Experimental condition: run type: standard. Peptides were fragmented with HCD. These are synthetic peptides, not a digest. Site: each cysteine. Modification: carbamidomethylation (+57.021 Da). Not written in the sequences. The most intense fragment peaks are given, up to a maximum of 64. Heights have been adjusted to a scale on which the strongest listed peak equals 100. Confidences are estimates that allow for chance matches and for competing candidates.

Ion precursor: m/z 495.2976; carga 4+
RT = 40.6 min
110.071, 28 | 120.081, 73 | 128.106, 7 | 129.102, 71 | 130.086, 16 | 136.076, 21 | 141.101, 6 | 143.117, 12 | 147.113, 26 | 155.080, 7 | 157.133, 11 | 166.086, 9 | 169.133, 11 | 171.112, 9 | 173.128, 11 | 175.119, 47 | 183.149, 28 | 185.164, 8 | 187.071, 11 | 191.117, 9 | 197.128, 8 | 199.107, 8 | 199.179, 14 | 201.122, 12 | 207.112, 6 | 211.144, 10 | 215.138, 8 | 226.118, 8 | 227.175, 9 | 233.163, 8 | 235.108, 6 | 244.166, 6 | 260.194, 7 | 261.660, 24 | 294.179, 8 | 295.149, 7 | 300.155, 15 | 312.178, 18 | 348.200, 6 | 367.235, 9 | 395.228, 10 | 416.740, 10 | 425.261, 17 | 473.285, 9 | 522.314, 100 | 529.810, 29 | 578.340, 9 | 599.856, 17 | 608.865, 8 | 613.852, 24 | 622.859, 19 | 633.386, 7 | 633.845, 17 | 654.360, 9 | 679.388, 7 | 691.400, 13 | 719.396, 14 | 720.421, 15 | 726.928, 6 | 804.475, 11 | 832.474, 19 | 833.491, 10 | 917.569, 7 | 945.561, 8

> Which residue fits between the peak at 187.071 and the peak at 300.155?
The residue matching the gap of 113.084 is leucine or isoleucine (L/I), residue mass 113.084.

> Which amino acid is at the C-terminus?
Residue: arginine (R).

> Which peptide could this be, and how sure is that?
EGLLLSHRLGPALVPLHR (99%)

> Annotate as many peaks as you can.
110.07 (imm. H), 175.12 (y_1), 187.07 (b_2), 226.12 (GPA internal), 261.66 (y_4(2+)), 295.15 (y_2-NH3), 300.16 (b_3), 312.18 (y_2), 348.20 (PLH internal), 395.23 (b_4-H2O), 425.26 (y_3), 522.31 (y_4), 529.81 (b_10-H2O(2+)), 578.34 (b_11-H2O(2+)), 613.85 (b_12-H2O(2+)), 622.86 (b_12(2+)), 720.42 (b_14-NH3(2+)), 726.93 (y_13(2+))

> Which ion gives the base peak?
m/z: 522.314 | Ion: y_4 | Description: the last 4 residues (PLHR), charge 1+

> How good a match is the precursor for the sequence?
m/z (calc) = 495.2982; error = -1.2 ppm.